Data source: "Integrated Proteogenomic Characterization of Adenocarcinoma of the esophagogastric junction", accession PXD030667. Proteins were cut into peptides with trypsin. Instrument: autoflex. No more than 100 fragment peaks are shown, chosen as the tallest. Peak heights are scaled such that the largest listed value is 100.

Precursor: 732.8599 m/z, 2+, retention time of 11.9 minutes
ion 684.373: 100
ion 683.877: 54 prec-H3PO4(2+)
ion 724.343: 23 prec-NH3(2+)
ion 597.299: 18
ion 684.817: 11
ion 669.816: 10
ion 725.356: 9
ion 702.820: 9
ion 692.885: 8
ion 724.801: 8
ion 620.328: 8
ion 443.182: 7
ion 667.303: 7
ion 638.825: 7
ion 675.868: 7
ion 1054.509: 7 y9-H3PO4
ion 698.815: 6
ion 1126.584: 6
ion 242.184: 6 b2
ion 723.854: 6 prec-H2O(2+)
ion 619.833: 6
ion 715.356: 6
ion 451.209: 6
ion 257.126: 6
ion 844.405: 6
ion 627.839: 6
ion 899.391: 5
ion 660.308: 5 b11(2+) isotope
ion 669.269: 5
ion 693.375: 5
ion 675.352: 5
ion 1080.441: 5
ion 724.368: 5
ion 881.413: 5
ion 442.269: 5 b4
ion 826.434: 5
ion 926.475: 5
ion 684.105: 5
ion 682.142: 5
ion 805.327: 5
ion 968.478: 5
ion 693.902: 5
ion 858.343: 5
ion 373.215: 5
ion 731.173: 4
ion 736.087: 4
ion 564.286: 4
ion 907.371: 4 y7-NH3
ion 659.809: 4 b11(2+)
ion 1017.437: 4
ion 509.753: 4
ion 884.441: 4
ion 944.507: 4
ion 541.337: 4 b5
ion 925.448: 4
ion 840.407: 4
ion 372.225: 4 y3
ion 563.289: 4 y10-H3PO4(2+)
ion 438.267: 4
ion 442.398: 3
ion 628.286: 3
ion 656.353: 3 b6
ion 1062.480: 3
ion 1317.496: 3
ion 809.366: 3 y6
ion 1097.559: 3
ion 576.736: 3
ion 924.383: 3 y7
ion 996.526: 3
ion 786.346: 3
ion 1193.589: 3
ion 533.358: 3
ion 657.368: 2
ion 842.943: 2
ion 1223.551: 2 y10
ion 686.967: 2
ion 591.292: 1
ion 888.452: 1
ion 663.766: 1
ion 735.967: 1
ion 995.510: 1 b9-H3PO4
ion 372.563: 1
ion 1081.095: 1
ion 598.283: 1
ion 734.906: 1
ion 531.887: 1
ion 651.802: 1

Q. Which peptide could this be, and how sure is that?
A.
1) LKAEVDNRS[Phospho]PQK, probability 0.99

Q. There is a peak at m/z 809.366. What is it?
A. Ion y6 is the peak at m/z 809.366: the last 6 residues (NRSPQK), charge 1+.